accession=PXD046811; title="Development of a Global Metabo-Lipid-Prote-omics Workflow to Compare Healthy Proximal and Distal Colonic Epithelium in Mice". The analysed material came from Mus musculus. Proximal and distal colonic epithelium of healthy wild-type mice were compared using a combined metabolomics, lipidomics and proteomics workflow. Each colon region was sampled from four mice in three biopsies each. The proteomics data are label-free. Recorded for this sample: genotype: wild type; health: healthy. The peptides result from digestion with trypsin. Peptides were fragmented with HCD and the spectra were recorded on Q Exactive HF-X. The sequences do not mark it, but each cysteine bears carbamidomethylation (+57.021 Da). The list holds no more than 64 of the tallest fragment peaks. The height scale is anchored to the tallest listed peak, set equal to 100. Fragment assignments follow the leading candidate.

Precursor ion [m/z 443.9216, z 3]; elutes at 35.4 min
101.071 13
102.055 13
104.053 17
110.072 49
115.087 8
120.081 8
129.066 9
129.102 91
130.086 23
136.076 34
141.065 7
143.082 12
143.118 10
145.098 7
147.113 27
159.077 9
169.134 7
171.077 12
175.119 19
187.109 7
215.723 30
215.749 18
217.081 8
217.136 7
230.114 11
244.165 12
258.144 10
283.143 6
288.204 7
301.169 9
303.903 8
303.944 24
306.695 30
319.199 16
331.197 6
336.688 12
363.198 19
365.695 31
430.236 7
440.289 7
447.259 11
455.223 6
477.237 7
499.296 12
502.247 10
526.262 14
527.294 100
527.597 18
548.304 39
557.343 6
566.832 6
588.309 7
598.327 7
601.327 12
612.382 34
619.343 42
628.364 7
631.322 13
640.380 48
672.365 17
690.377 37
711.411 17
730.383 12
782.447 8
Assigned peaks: 147.113 y1 +K, 319.199 y3 +TA, 447.259 y4 +Q, 548.304 y5 +T, 619.343 y6 +A, 690.377 y7 +A, 527.294 b5, 640.380 b6 +I, 711.411 b7 +A, 782.447 b8 +A, 129.102 y1-H2O, 130.086 y1-NH3, 430.236 y4-NH3, 601.327 y6-H2O, 301.169 y6-H2O(2+), 672.365 y7-H2O, 336.688 y7-H2O(2+), 499.296 a5, 612.382 a6, 101.071 imm. Q, 102.055 imm. E
Best hit: LREAGIAATQTAK - confident, 99%
Error: +1.3 ppm; Explained intensity: 51%; Backbone bonds with an ion: 7 of 12; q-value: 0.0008; Species: Mus musculus; Observed mass: 1328.743 Da